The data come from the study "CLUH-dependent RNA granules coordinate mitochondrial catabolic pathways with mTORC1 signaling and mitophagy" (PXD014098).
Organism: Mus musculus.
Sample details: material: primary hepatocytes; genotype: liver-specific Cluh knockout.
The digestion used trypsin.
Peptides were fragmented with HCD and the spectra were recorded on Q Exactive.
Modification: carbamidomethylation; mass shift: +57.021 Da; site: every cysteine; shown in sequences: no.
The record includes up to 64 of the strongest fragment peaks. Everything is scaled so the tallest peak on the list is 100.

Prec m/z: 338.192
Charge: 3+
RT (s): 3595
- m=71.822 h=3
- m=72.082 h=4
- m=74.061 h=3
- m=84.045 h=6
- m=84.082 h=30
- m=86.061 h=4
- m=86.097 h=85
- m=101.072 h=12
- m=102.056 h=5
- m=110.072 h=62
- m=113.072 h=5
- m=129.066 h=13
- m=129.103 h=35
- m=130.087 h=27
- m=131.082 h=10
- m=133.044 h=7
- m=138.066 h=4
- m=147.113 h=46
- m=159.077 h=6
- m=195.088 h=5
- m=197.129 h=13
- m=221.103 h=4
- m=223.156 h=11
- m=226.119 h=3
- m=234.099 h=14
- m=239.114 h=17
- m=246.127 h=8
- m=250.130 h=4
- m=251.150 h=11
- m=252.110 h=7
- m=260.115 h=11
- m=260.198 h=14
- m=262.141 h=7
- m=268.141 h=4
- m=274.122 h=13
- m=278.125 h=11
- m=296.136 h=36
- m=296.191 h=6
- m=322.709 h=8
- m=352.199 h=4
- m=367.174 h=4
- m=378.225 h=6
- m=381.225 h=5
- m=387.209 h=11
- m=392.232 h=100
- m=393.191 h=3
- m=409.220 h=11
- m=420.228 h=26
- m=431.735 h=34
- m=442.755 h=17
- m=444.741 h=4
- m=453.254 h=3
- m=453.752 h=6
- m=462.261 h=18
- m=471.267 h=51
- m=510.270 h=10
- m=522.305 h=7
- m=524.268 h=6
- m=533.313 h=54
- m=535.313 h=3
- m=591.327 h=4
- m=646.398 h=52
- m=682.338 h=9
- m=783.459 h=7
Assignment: AGTHILCIK
Certainty: 99%
Mods: only the fixed ones
Monoisotopic mass: 1011.5535 Da
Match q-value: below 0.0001
Neutral mass: 1011.554 Da
Order not shown by the fragments: none
Peak assignments: 147.113 = y1 +K, 74.061 = y1++, 260.198 = y2 +I, 420.228 = y3 +C, 533.313 = y4 +L, 646.398 = y5 +I, 783.459 = y6 +H, 392.232 = y6++, 442.755 = y7++ +T, 471.267 = y8++ +G, 129.066 = b2 +AG, 367.174 = b4 +TH, 129.103 = y1-H2O, 130.087 = y1-NH3, 462.261 = y8-H2O++, 101.072 = a2, 131.082 = GT-CO internal, 159.077 = GT internal, 221.103 = TH-H2O internal, 223.156 = HI-CO internal, 239.114 = TH internal, 246.127 = LC-CO internal, 251.150 = HI internal, 274.122 = LC internal, 278.125 = GTH-H2O internal, 296.136 = GTH internal, 352.199 = THI internal, 387.209 = ILC internal, 409.220 = GTHI internal, 524.268 = HILC internal, 84.082 = K-NH3 immonium, 86.097 = L/I immonium, 110.072 = H immonium, 133.044 = C(cam) immonium